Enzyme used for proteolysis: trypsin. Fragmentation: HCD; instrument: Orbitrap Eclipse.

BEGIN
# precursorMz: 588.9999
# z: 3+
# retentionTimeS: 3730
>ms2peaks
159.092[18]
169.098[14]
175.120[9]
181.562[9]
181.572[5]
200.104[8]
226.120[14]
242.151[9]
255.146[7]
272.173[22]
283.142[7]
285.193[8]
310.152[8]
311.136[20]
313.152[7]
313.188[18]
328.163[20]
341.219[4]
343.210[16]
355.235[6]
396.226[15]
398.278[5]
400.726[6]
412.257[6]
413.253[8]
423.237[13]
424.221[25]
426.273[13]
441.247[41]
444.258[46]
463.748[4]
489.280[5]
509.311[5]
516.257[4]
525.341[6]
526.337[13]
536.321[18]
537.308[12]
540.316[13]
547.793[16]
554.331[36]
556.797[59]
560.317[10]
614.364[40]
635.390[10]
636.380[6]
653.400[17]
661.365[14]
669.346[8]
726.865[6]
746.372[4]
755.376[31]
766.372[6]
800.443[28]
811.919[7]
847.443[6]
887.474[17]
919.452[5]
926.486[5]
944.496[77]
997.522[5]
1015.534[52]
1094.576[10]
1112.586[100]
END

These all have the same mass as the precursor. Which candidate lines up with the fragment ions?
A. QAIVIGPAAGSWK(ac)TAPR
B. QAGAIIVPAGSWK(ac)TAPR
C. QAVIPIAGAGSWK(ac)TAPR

Answer: B (QAGAIIVPAGSWK(ac)TAPR). The b and y ion matches total 15 for A, 18 for B and 14 for C.

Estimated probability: 99%
Marked peaks:
Imm-W: 159.09
int(PA): 169.10
y1: 175.12
b2: 200.10
int(PAG): 226.12
int(GAI): 242.15
y2-NH3: 255.15
y2: 272.17
b4-H2O: 310.15
b4-NH3: 311.14
int(PAGS): 313.15
int(AGAI): 313.19
b4: 328.16
y3: 343.21
int(GAII): 355.24
y6++: 400.73
a5: 413.25
b5-H2O: 423.24
b5-NH3: 424.22
b5: 441.25
y4: 444.26
y8-H2O++: 463.75
a6: 526.34
b6-H2O: 536.32
b6-NH3: 537.31
y10-H2O++: 547.79
b6: 554.33
y10++: 556.80
y5: 614.36
b7-H2O: 635.39
b7: 653.40
b13++: 661.37
y6: 800.44
y7: 887.47
y8-H2O: 926.49
y8: 944.50
y9-H2O: 997.52
y9: 1015.53
y10-H2O: 1094.58
y10: 1112.59